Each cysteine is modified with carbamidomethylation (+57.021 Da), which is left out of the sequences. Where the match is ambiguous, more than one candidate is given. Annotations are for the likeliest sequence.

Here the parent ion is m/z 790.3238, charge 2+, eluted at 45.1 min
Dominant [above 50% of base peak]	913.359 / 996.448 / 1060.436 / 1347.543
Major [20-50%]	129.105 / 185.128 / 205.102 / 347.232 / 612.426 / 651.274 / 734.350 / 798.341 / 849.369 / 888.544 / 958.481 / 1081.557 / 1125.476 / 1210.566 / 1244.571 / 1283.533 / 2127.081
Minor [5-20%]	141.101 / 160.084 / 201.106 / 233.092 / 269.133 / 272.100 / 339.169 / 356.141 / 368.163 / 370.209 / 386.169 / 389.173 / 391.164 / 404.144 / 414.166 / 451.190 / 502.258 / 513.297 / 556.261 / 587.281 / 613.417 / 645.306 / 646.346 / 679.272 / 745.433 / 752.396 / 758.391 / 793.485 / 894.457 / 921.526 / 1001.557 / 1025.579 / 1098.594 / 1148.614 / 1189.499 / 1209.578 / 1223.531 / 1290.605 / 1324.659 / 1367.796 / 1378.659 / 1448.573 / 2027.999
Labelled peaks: y8+ = 1060.436, y7+ = 913.359, y11+ = 1347.543, y6+ = 798.341, y9-CH4SO+ = 1125.476, y7-CH4SO+ = 849.369, a2+ = 205.102, y5+ = 651.274, y12+ = 1448.573, b4+ = 391.164, y9+ = 1189.499, b2+ = 233.092, y3+ = 451.190, b3-H2O+ = 272.100
Best hit: MTGTEFDFAEM[+15.9949]ER - 99%
Mods: oxidation on M11 | Formula: C66H98N16O25S2 | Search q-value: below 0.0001 | Residues whose order the peaks leave open: G3-T4, A9-E10, M11-R13

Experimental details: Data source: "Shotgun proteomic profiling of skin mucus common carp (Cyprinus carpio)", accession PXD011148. Organism: Cyprinus carpio. Recorded for this sample: material: skin mucus; treatment: non-exposed control; group: non-exposed control. Protein cleavage by trypsin. The instrument in this experiment was TripleTOF 5600.